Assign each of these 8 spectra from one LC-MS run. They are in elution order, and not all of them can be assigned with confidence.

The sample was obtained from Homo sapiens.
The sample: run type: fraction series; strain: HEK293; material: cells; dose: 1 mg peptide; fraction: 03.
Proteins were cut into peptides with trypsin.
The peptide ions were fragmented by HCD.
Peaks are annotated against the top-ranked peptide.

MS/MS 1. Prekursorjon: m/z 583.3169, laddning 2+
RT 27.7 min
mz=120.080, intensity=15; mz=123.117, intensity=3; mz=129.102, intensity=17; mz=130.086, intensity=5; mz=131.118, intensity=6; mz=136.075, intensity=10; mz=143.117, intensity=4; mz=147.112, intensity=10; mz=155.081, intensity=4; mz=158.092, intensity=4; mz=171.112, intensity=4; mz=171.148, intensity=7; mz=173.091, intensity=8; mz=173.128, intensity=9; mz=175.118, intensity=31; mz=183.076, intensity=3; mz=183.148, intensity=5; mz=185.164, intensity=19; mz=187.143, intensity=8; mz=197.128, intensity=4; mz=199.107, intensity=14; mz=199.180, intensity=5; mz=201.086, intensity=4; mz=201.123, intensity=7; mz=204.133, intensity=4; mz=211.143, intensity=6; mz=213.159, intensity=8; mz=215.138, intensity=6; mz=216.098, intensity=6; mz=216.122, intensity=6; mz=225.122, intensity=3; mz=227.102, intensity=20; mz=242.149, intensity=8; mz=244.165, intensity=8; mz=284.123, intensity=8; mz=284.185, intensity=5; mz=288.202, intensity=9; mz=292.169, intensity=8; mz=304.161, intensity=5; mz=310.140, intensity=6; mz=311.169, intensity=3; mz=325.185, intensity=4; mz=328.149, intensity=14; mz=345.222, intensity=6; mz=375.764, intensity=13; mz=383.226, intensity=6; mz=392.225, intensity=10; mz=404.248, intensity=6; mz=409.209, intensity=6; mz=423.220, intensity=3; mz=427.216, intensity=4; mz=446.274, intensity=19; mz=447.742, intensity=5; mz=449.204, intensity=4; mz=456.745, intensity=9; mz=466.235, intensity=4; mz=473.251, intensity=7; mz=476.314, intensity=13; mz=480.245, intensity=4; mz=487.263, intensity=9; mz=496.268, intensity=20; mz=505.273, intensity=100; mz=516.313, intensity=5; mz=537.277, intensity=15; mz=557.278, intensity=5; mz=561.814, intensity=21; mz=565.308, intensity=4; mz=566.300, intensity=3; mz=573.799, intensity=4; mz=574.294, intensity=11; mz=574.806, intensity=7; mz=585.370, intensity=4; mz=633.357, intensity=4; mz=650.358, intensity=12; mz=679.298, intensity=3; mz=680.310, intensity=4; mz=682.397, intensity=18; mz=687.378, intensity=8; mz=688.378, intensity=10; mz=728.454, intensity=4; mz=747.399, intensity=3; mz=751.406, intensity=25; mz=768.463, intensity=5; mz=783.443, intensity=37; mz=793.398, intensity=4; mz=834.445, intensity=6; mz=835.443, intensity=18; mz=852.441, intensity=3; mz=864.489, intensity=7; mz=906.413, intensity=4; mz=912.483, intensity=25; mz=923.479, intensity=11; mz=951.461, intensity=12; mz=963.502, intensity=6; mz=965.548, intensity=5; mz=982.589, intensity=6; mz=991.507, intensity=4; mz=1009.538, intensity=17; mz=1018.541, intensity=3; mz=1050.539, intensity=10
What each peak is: 129.102 = a(1); 158.092 = y(1)-NH3; 175.118 = y(1); 292.169 = y(5)++; 310.140 = PET-H2O internal; 328.149 = PET internal; 345.222 = y(3); 383.226 = y(7)-H2O++; 392.225 = y(7)++; 427.216 = PETV internal; 446.274 = y(4); 447.742 = y(8)-H2O++; 456.745 = y(8)++; 466.235 = b(4)-H2O; 487.263 = b(9)-H2O++; 496.268 = b(9)++; 505.273 = y(9)++; 566.300 = y(5)-NH3; 574.806 = prec-NH3++; 682.397 = y(6); 783.443 = y(7); 912.483 = y(8); 991.507 = b(9); 1009.538 = y(9)
Candidate sequences:
1) [Carbamyl]-LPETVHTAVR | almost certain, 99%
Error: -5.0 ppm | Cleavages seen: 8 of 9

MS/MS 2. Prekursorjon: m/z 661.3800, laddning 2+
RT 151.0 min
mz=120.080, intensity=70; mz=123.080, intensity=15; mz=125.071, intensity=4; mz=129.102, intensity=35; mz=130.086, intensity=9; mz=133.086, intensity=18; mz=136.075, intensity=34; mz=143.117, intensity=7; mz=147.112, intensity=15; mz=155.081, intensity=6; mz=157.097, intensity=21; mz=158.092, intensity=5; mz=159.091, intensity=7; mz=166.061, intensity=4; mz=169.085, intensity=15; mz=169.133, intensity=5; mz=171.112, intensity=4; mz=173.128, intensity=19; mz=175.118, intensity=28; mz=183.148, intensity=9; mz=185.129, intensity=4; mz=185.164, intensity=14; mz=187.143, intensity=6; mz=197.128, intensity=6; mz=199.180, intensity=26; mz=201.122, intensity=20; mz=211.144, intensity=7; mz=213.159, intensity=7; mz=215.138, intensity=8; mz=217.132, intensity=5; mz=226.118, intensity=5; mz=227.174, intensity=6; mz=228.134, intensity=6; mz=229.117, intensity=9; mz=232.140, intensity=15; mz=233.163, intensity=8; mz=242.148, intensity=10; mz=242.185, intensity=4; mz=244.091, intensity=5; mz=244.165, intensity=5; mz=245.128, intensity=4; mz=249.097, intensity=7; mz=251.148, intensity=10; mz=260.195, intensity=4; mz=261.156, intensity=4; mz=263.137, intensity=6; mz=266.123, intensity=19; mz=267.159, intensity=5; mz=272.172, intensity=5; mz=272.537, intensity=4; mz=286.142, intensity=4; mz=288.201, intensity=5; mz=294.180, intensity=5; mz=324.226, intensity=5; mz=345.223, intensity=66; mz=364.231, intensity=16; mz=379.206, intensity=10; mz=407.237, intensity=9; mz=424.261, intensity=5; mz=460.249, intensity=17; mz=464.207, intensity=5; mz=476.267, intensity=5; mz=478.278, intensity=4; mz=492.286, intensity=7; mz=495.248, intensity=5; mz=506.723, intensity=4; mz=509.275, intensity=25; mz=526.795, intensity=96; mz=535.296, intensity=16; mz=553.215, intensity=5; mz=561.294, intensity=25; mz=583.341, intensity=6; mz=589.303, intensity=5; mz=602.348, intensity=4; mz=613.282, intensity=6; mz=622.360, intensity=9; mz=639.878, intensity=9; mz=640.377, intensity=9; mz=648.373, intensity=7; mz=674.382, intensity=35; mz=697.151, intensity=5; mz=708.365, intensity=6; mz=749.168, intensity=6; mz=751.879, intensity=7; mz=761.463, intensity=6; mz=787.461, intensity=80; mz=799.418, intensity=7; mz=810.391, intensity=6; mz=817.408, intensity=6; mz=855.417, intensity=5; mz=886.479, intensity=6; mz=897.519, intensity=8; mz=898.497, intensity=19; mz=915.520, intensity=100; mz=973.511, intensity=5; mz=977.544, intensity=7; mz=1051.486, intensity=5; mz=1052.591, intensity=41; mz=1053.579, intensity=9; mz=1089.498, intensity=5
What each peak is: 129.102 = a(1); 143.117 = IG-CO internal; 157.097 = b(1); 158.092 = y(1)-NH3; 171.112 = IG internal; 175.118 = y(1); 187.143 = LT-CO internal; 197.128 = LT-H2O internal; 199.180 = LL-CO internal; 201.122 = DI-CO internal; 215.138 = LT internal; 227.174 = LL internal; 229.117 = DI internal; 232.140 = y(2); 242.148 = QL internal; 242.185 = a(2); 251.148 = IH internal; 266.123 = HQ internal; 345.223 = y(3); 379.206 = IHQ internal; 407.237 = b(3); 460.249 = y(4); 526.795 = y(9)++; 535.296 = b(4); 561.294 = y(5); 583.341 = y(10)++; 648.373 = b(5); 674.382 = y(6); 761.463 = b(6); 787.461 = y(7); 897.519 = y(8)-H2O; 898.497 = y(8)-NH3; 915.520 = y(8); 977.544 = b(8); 1052.591 = y(9)
Candidate sequences:
1) [Carbamyl]-LIHQLLTDIGR | almost certain, 99%
Error: -4.5 ppm | Cleavages seen: 10 of 10

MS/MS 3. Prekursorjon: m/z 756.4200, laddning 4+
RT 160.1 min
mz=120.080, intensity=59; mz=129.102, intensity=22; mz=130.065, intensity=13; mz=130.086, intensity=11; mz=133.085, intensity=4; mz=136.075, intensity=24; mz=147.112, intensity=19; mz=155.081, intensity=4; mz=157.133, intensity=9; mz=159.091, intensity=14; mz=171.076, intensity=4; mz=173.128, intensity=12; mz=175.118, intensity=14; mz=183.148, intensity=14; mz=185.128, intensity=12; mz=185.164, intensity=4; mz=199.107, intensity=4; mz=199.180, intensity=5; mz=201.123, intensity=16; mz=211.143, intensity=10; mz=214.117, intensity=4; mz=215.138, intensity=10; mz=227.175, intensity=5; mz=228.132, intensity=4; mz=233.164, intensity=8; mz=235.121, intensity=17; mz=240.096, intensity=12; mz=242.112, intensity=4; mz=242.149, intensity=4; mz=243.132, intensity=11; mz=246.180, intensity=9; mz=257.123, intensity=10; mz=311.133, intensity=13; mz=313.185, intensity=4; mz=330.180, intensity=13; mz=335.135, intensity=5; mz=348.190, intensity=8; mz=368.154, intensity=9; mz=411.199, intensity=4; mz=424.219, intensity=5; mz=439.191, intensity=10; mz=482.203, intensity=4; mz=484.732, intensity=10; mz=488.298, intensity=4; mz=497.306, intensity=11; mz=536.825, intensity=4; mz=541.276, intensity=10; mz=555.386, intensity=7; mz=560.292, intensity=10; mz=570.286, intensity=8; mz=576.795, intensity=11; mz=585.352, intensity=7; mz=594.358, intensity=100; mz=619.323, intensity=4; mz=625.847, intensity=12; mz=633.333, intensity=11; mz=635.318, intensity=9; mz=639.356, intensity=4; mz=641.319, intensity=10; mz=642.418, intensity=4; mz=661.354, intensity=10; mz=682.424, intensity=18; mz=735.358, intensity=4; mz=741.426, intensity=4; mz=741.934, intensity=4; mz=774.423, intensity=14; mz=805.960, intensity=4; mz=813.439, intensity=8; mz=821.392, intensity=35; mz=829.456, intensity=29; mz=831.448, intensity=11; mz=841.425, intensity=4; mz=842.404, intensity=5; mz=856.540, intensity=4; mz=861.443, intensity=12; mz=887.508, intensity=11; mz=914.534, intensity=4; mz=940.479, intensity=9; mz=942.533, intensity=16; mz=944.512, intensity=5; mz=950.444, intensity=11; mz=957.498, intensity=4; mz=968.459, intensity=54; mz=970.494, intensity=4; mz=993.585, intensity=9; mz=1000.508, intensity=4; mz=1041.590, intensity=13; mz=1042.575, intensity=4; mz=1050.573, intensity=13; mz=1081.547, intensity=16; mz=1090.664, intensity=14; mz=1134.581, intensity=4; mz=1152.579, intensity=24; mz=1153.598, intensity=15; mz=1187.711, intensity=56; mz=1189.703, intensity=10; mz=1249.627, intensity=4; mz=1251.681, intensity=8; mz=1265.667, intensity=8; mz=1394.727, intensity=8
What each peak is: 120.080 = imm(F); 129.102 = y(1)-H2O; 130.086 = y(1)-NH3; 147.112 = y(1); 157.133 = LA-CO internal; 159.091 = imm(W); 173.128 = LS-CO internal; 183.148 = LP-CO internal; 185.128 = LA internal; 199.107 = PT internal; 201.123 = LS internal; 211.143 = LP internal; 215.138 = TL internal; 235.121 = b(2); 243.132 = LE internal; 246.180 = y(2); 257.123 = QQ internal; 313.185 = QAL internal; 411.199 = b(7)++; 484.732 = b(8)++; 488.298 = y(9)-H2O++; 497.306 = y(9)++; 536.825 = y(10)-H2O++; 541.276 = b(9)++; 555.386 = y(5); 576.795 = b(10)++; 585.352 = y(11)-H2O++; 594.358 = y(11)++; 633.333 = b(11)++; 635.318 = b(6); 642.418 = y(6); 741.934 = y(14)-NH3++; 805.960 = y(15)-NH3++; 821.392 = b(7); 856.540 = y(8); 861.443 = b(15)++; 950.444 = b(8)-H2O; 957.498 = b(17)-H2O++; 968.459 = b(8); 1081.547 = b(9); 1090.664 = y(10); 1134.581 = b(10)-H2O; 1152.579 = b(10); 1187.711 = y(11); 1265.667 = b(11); 1394.727 = b(12)
Candidate sequences:
1) HPTLEGWFLALEQQALPPHTLSPVLVK with an M+1 precursor | highly likely, 90%
Cleavages seen: 17 of 26

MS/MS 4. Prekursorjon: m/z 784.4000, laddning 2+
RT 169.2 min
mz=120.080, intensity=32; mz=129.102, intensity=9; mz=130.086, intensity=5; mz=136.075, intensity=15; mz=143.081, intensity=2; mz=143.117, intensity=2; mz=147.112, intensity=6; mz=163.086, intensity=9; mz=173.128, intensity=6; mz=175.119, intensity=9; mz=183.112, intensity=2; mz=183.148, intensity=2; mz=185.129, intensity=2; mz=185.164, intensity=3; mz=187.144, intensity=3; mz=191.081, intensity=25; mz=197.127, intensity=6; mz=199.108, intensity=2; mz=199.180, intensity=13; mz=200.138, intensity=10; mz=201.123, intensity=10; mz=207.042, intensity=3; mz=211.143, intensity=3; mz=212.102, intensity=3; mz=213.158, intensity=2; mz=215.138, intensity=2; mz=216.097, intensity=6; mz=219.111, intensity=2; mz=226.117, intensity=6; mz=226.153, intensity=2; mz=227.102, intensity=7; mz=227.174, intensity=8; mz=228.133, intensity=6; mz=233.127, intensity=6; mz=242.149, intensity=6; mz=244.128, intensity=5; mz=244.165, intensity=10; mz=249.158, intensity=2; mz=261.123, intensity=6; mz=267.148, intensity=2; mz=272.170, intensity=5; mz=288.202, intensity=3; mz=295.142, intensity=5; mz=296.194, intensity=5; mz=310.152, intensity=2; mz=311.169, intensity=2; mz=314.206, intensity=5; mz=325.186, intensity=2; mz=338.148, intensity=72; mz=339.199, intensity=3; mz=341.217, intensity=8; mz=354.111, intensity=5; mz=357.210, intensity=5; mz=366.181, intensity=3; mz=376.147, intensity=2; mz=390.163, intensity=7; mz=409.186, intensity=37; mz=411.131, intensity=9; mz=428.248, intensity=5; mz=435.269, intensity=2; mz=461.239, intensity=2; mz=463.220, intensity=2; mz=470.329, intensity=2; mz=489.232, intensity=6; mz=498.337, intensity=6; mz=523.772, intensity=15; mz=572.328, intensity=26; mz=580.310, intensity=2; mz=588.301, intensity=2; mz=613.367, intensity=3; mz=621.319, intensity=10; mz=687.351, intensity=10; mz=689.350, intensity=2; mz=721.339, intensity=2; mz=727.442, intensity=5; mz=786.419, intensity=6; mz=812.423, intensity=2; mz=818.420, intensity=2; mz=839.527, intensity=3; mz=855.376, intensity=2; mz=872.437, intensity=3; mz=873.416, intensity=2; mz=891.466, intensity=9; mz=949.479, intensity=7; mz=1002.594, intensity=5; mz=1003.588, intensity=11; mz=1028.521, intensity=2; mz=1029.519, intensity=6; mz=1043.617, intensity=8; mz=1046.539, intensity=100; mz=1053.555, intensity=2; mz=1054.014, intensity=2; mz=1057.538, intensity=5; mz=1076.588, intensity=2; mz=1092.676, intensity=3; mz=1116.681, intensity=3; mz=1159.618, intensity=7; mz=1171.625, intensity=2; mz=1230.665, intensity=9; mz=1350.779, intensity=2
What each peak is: 120.080 = imm(F); 136.075 = imm(Y); 163.086 = a(1); 175.119 = y(1); 183.148 = LP-CO internal; 185.129 = AL internal; 191.081 = b(1); 211.143 = LP internal; 219.111 = FA internal; 233.127 = PY-CO internal; 261.123 = PY internal; 288.202 = y(2); 310.152 = a(2); 338.148 = b(2); 409.186 = b(3); 435.269 = y(3); 523.772 = y(8)++; 572.328 = y(4); 580.310 = y(9)++; 687.351 = y(5); 786.419 = y(6); 949.479 = y(7); 1028.521 = y(8)-H2O; 1029.519 = y(8)-NH3; 1046.539 = y(8); 1159.618 = y(9); 1230.665 = y(10)
Candidate sequences:
1) [Carbamyl]-FFALPYVDHFLR | almost certain, 99%
Error: -8.2 ppm | Cleavages seen: 11 of 11

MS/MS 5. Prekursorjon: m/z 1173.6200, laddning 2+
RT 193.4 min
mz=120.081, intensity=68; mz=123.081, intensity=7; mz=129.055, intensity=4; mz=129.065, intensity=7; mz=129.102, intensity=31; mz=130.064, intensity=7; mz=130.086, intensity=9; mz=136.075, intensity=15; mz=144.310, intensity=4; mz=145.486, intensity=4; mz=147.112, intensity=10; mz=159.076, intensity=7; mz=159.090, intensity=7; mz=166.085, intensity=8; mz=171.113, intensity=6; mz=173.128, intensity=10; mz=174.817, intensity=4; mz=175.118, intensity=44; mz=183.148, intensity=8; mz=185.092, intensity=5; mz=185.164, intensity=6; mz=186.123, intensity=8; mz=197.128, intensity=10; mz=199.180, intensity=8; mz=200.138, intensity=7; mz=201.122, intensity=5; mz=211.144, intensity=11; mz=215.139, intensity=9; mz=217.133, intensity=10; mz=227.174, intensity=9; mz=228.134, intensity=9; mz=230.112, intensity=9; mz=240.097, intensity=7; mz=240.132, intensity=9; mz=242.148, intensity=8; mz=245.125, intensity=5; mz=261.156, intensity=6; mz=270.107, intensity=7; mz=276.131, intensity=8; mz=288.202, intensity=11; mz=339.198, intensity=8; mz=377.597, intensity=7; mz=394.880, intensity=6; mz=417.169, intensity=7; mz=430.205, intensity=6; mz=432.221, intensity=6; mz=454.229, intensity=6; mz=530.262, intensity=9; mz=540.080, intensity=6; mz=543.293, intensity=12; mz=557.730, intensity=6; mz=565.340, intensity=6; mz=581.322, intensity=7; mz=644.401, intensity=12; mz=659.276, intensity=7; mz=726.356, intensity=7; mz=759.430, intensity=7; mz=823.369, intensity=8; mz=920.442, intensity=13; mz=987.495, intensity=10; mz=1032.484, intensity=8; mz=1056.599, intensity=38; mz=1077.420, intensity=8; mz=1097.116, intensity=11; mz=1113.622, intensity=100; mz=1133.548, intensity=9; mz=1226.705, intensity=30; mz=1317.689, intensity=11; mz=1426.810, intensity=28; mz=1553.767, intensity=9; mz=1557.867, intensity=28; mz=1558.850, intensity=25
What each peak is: 120.081 = imm(F); 171.113 = LG internal; 173.128 = SL-CO internal; 175.118 = y(1); 185.092 = PS internal; 199.180 = LL-CO internal; 200.138 = NL-CO internal; 201.122 = SL internal; 227.174 = LL internal; 228.134 = NL internal; 288.202 = y(2); 430.205 = PFAN internal; 543.293 = PFANL internal; 644.401 = y(6); 659.276 = b(6)-NH3; 759.430 = y(7); 920.442 = b(8); 1056.599 = y(10); 1113.622 = y(11); 1226.705 = y(12); 1426.810 = y(14); 1557.867 = y(15)
Candidate sequences:
1) VM[Oxidation]PFANLMSLLGPSIDSVAVLR | highly likely, 85%
Error: -9.9 ppm | Cleavages seen: 9 of 21

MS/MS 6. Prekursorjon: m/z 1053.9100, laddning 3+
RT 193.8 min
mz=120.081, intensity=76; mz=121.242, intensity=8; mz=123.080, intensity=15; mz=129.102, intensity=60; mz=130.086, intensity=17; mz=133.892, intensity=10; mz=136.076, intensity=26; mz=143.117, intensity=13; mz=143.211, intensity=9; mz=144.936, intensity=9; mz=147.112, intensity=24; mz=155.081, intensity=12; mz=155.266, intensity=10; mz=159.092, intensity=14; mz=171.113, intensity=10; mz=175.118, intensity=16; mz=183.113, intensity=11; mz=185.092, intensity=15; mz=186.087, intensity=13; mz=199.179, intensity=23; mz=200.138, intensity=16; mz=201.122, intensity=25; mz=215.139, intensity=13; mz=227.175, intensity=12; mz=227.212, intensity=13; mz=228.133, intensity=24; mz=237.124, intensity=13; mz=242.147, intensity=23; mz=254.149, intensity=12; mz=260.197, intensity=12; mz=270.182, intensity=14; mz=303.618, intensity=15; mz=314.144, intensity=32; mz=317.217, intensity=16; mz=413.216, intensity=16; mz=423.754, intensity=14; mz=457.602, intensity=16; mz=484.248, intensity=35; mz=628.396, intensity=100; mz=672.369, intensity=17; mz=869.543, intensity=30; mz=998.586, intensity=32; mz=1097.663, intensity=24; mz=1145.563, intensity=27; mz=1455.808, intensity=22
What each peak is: 129.102 = y(1)-H2O; 130.086 = y(1)-NH3; 136.076 = imm(Y); 143.117 = VA-CO internal; 147.112 = y(1); 171.113 = VA internal; 186.087 = b(2); 200.138 = QV-CO internal; 201.122 = y(4)-NH3++; 215.139 = TL internal; 228.133 = QV internal; 242.147 = LQ internal; 260.197 = y(2); 270.182 = VAV internal; 314.144 = b(3); 317.217 = y(3); 413.216 = b(4); 484.248 = b(5); 628.396 = y(6); 869.543 = y(8); 998.586 = y(9); 1097.663 = y(10)
Candidate sequences:
1) NAQVAVTQYQVLSSTLSSALVELQPITGIK with an M+1 precursor | highly likely, 85%
Cleavages seen: 11 of 29

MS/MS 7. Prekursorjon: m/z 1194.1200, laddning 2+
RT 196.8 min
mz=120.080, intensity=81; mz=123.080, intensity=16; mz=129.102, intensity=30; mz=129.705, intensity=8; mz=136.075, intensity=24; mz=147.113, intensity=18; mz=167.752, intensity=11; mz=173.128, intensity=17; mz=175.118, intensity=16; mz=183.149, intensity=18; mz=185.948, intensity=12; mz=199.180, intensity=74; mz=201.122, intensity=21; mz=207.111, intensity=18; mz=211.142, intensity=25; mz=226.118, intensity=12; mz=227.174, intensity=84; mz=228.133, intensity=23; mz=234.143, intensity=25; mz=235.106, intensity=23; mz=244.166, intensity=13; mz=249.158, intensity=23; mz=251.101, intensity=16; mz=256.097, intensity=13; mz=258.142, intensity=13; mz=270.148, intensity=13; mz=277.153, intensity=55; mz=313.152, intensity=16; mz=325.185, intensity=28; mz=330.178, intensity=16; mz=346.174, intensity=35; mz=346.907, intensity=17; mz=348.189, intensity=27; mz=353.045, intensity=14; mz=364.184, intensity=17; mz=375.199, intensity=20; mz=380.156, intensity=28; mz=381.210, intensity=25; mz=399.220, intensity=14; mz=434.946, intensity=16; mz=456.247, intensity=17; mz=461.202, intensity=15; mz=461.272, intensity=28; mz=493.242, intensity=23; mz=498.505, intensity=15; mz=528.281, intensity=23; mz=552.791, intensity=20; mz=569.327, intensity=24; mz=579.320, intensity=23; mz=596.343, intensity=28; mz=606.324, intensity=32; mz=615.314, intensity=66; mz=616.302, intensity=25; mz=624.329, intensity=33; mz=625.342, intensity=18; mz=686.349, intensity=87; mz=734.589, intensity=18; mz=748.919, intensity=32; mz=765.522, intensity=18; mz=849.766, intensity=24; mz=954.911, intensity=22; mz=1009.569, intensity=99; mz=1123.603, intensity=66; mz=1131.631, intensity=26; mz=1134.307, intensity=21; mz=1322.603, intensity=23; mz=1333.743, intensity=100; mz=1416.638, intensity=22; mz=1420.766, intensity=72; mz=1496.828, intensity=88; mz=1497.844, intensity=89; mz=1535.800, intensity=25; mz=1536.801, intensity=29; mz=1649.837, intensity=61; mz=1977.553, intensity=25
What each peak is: 120.080 = imm(F); 129.102 = y(1)-H2O; 136.075 = imm(Y); 147.113 = y(1); 183.149 = PL-CO internal; 199.180 = LL-CO internal; 207.111 = SF-CO internal; 211.142 = PL internal; 227.174 = LL internal; 228.133 = LN internal; 234.143 = y(2); 235.106 = SF internal; 249.158 = a(2); 251.101 = YS internal; 277.153 = b(2); 325.185 = PLN internal; 330.178 = SFL-H2O internal; 346.174 = b(3)-H2O; 348.189 = SFL internal; 364.184 = b(3); 381.210 = y(3); 461.272 = SFLL internal; 493.242 = b(4)-H2O; 528.281 = y(4); 596.343 = a(5); 606.324 = b(5)-H2O; 615.314 = y(5); 624.329 = b(5); 686.349 = y(6); 1009.569 = y(9); 1123.603 = y(10); 1333.743 = y(12); 1420.766 = y(13); 1535.800 = y(14); 1536.801 = y(14) iso1; 1649.837 = y(15)
Candidate sequences:
1) LYSFLLNDSPLNPLLASFFSK with an M+1 precursor | more likely than not, 65%
2) LYSFLLN[Deamidated]DSPLNPLLASFFSK | less likely, 20%
Deamidation and a 13C precursor both add about 1 Da.

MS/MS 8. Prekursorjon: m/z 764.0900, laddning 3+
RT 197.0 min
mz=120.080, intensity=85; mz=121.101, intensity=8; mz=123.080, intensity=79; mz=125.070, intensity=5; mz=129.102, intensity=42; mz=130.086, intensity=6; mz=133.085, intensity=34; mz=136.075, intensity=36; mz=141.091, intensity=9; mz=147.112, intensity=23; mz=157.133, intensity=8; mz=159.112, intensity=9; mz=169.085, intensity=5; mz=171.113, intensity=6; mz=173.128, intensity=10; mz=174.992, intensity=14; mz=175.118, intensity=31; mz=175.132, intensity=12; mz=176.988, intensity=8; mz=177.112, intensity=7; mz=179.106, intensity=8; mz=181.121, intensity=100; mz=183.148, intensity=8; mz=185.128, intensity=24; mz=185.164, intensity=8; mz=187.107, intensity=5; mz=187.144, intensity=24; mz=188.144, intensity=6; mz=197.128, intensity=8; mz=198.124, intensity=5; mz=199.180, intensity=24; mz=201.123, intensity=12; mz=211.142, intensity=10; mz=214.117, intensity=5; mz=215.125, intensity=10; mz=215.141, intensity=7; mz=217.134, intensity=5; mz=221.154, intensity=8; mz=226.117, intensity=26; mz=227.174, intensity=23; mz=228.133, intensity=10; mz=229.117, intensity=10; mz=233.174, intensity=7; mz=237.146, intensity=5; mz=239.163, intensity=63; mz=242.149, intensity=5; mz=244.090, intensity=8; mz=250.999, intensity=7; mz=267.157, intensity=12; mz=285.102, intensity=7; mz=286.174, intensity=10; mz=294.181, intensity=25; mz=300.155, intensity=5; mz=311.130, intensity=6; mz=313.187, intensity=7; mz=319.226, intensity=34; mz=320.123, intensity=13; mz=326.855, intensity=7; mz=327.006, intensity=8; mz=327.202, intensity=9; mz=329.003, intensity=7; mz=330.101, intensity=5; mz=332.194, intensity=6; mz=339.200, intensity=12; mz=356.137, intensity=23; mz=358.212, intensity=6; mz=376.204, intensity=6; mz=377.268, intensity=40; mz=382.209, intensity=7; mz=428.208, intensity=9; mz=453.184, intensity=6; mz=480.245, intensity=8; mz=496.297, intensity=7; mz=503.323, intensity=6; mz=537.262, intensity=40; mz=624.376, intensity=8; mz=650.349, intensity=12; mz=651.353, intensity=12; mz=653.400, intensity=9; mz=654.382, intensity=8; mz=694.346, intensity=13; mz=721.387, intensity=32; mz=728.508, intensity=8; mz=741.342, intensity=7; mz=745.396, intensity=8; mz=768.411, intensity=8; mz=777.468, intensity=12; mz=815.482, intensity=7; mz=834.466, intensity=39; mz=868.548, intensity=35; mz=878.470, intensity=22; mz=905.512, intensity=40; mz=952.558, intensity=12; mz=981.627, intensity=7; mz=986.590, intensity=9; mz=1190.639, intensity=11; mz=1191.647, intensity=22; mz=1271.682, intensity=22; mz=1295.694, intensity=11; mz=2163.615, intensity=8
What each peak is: 120.080 = imm(F); 129.102 = y(1)-H2O; 130.086 = y(1)-NH3; 147.112 = y(1); 159.112 = a(2); 187.107 = b(2); 228.133 = IGG internal; 242.149 = AIG internal; 244.090 = GGE internal; 294.181 = y(2); 300.155 = DIA internal; 320.123 = FGD internal; 327.202 = b(6)++; 339.200 = PQI internal; 480.245 = y(4); 537.262 = y(5); 650.349 = y(6); 651.353 = y(6) iso1; 653.400 = b(6); 721.387 = y(7); 834.466 = y(8); 905.512 = y(9); 1190.639 = y(12); 1191.647 = y(12) iso1
Candidate sequences:
1) SVKPQILSVFGDIALAIGGEFK with an M+1 precursor | more likely than not, 65%
2) SVKPQ[Deamidated]ILSVFGDIALAIGGEFK | less likely, 20%
Deamidation and a 13C precursor both add about 1 Da.